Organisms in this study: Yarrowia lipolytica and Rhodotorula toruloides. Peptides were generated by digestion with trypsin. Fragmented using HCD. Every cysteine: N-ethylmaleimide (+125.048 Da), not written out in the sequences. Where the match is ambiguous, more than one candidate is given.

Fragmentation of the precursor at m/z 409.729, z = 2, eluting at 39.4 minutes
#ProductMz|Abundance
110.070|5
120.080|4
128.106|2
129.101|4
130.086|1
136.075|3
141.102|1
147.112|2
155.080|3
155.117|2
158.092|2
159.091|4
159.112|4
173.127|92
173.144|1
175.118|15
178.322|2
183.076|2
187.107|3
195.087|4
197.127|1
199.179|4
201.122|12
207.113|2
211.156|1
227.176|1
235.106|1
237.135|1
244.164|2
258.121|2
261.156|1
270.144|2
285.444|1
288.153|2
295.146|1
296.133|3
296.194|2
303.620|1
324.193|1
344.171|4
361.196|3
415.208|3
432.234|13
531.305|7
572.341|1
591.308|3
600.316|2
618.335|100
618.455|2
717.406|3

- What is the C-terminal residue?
  R = arginine.

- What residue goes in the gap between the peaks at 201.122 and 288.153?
  The gap is 87.031, which matches serine (S), residue mass 87.032.

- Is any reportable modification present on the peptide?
  No, none.

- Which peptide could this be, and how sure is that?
  1) TVSVAWR (confidence 99%)

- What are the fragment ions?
  y1-NH3 (158.092); imm. W (159.091); internal VS-CO (159.112); a2 (173.127); y1 (175.118); internal VS (187.107); b2 (201.122); internal AW (258.121); b3-H2O (270.144); b3 (288.153); y2-NH3 (344.171); y2 (361.196); y3-NH3 (415.208); y3 (432.234); y4 (531.305); y5-H2O (600.316); y5 (618.335); y6 (717.406)

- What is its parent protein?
  COX assembly mitochondrial protein (FGENESH: predicted gene_5.309, A0A0K3CDC7, Rhodotorula toruloides), residues 41 to 47.